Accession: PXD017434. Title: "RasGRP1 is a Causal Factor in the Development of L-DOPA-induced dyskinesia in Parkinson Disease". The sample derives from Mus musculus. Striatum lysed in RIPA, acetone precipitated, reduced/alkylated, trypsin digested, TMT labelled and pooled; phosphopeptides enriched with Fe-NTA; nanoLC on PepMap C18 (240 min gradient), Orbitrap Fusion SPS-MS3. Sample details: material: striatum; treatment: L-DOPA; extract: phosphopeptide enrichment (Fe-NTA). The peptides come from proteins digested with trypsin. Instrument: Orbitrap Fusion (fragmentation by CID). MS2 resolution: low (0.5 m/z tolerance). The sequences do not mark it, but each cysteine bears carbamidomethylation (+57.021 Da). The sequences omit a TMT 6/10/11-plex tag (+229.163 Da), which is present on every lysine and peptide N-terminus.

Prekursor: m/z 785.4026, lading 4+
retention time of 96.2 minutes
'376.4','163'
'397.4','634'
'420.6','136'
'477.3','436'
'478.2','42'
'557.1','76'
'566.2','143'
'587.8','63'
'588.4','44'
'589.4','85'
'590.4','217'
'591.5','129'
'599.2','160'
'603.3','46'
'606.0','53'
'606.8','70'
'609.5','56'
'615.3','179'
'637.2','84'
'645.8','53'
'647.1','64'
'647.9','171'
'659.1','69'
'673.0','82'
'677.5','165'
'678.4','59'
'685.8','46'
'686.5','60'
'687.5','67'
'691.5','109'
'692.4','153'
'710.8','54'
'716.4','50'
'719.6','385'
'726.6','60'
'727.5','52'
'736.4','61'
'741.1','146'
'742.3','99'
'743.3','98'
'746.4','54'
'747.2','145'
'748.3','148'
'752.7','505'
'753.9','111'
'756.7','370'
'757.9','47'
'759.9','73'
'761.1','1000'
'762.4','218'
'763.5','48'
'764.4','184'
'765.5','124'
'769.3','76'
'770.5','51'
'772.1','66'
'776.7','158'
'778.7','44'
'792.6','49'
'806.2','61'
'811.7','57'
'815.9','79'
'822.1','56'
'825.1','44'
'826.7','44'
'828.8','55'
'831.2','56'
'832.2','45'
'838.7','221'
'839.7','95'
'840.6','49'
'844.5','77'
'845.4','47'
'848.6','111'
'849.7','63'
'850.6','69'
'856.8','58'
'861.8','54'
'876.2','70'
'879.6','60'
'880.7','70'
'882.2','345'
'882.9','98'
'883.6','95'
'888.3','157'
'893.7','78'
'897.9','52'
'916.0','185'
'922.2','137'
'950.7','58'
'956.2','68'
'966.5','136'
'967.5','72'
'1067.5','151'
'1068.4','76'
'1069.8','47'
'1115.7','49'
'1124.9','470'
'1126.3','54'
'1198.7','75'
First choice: KHS(+79.97)PGEITGPGGHFMTSDSSLTK (70%); or KHSPGEIT(+79.97)GPGGHFMTSDSSLTK (30%)
The doubt is over which residue is modified.
Protein match: Microtubule-associated protein 1A (Map1a, Q9QYR6)
Residues: 1287-1309
Organism: Mus musculus
Precursor neutral mass: 3137.581 Da
Peak labels, taking the likeliest candidate: 761.1 [precursor-H3PO4++++], 397.4 [b3-H3PO4++], 1124.9 [y20++], 477.3 [y2], 590.4 [y3], 764.4 [y5], 647.9 [b14+++], 677.5 [y4], 376.4 [y1], 1067.5 [y8], 922.2 [b14-H3PO4++], 966.5 [y7], 848.6 [b13-H3PO4++], 691.5 [b15+++], 1068.4 [y8 isotope], 1198.7 [y9], 967.5 [y7 isotope], 678.4 [y4 isotope], 746.4 [y5-H2O], 645.8 [b8-H3PO4++], 478.2 [y2 isotope]